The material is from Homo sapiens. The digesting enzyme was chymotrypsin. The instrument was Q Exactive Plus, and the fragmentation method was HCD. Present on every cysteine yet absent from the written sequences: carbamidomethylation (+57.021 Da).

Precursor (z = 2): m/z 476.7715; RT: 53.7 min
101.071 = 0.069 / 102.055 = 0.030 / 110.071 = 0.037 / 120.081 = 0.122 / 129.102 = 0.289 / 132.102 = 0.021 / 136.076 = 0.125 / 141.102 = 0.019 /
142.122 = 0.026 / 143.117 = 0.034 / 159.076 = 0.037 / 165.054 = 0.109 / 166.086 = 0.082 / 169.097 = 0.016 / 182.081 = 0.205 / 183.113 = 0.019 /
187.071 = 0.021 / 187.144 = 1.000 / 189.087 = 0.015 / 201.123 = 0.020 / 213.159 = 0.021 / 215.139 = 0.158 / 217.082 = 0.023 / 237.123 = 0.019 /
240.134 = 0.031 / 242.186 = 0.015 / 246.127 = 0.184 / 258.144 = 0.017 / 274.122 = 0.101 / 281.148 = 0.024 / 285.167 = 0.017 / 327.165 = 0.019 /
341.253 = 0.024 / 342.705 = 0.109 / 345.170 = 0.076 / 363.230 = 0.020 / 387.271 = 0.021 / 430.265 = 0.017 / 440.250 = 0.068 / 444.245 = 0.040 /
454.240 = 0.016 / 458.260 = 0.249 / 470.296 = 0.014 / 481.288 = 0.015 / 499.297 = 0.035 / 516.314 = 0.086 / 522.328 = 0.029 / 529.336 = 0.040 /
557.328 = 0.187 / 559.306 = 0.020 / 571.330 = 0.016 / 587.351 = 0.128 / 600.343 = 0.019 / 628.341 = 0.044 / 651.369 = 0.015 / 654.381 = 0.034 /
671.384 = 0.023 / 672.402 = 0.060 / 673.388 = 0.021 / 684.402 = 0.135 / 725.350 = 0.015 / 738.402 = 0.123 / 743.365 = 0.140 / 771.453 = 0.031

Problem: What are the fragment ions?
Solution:
mz,ion
182.08,y1
281.15,y2
522.33,y4
651.37,y5
738.40,y6
215.14,b2
559.31,b5
771.45,b7
654.38,b6-H2O
187.14,a2
341.25,internal-KIV
458.26,internal-LSEK
470.30,internal-EKIV
102.06,Imm-E
136.08,Imm-Y

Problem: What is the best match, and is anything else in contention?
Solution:
1. TLSEKIVY (99%)
Likely interfering peptide: AGRLTEDPAERVL, charge 3, m/z 476.26; its peaks: y1 132.10, b3 285.17, y3 387.27, b5 499.30, y4 516.31, y5 587.35, b6 628.34, y6 684.40, b7 743.37